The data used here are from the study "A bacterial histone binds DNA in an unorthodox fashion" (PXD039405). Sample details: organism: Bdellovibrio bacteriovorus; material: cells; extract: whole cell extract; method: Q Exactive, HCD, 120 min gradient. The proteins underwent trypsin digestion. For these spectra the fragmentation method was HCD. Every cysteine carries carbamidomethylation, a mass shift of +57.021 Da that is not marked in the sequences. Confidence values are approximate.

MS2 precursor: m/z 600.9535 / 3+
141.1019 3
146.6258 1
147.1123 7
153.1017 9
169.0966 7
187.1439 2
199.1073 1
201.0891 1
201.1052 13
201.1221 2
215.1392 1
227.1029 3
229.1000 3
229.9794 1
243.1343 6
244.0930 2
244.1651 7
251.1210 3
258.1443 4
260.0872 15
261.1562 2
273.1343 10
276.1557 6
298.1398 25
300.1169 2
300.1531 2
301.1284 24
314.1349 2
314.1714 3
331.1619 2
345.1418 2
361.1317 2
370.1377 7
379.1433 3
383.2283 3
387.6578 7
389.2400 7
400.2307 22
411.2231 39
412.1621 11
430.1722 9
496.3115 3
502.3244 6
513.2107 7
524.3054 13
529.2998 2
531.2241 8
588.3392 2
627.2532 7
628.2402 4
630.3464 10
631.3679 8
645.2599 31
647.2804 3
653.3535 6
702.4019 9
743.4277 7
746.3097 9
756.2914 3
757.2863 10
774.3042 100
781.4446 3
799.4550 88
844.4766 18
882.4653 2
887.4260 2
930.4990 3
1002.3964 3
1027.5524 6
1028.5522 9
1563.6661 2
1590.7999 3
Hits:
* HYETNEPMPAELIEK (confidence 99%)
Modifications: none | Calculated mass: 1799.8400 Da | Share of listed intensity explained: 82% | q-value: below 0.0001 | Residues the ladder does not order: H1-Y2
Peak annotations: 141.1019 -> int(PA-CO), 147.1123 -> y1, 169.0966 -> int(PA), 199.1073 -> int(EP-CO), 201.0891 -> int(AE), 201.1052 -> int(PM-CO), 215.1392 -> int(EL-CO), 227.1029 -> int(EP), 229.1000 -> int(PM), 243.1343 -> int(EL), 244.0930 -> int(NE), 258.1443 -> y2-H2O, 273.1343 -> a2, 276.1557 -> y2, 298.1398 -> int(PAE), 301.1284 -> b2, 314.1349 -> b5-H2O²⁺, 314.1714 -> int(AEL), 345.1418 -> int(ETN), 379.1433 -> b6-NH3²⁺, 387.6578 -> b6²⁺, 389.2400 -> y3, 400.2307 -> y7²⁺, 411.2231 -> int(PAEL), 412.1621 -> b3-H2O, 430.1722 -> b3, 502.3244 -> y4, 513.2107 -> b4-H2O, 524.3054 -> int(PAELI), 531.2241 -> b4, 627.2532 -> b5-H2O, 628.2402 -> b5-NH3, 631.3679 -> y5, 645.2599 -> b5, 653.3535 -> int(PAELIE), 702.4019 -> y6, 746.3097 -> a6, 756.2914 -> b6-H2O, 757.2863 -> b6-NH3, 774.3042 -> b6, 781.4446 -> y7-H2O, 799.4550 -> y7, 930.4990 -> y8, 1002.3964 -> b8, 1027.5524 -> y9